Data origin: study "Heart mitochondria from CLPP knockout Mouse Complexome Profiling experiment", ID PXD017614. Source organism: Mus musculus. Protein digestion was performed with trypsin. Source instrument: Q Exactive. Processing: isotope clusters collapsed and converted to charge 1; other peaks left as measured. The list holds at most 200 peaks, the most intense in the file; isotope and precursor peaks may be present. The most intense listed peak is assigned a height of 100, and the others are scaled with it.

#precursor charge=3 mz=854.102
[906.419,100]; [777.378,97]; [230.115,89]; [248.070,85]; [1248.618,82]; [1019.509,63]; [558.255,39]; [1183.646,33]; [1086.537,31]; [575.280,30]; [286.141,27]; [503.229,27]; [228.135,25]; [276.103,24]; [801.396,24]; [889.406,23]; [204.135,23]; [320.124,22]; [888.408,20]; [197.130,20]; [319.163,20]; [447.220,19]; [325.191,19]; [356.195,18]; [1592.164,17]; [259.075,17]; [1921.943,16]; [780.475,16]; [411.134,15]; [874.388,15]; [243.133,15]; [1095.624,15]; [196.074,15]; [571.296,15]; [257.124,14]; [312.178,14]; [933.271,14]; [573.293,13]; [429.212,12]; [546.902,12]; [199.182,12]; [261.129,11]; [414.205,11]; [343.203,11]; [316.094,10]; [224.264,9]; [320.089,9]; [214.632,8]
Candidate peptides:
1) VQQM(+15.99)IGQIDGLITQLETTQQDGK	99%
Chemical formula: C107H182N30O40S | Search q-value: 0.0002 | Source protein: Mitochondrial proton/calcium exchanger protein (Letm1, Q9Z2I0) | Residues: 611-633 | Protein's organism: Mus musculus | Order not shown by the fragments: V1-Q2, I5-Q7, I8-G10, T13-Q14, G22-K23
Ion assignments:
m/z 204.14: y2
m/z 228.14: b2
m/z 230.12: internal TQ
m/z 243.13: internal LE
m/z 257.12: internal QQ
m/z 261.13: internal M(+15.99)I
m/z 276.10: internal QM(+15.99)
m/z 286.14: internal IDG
m/z 319.16: y3
m/z 356.20: b3
m/z 429.21: y4-18
m/z 447.22: y4
m/z 503.23: b4
m/z 558.26: y5-17
m/z 575.28: y5
m/z 777.38: y7
m/z 801.40: b7
m/z 888.41: y8-18
m/z 906.42: y8
m/z 1019.51: y9
m/z 1086.54: b10
m/z 1248.62: y11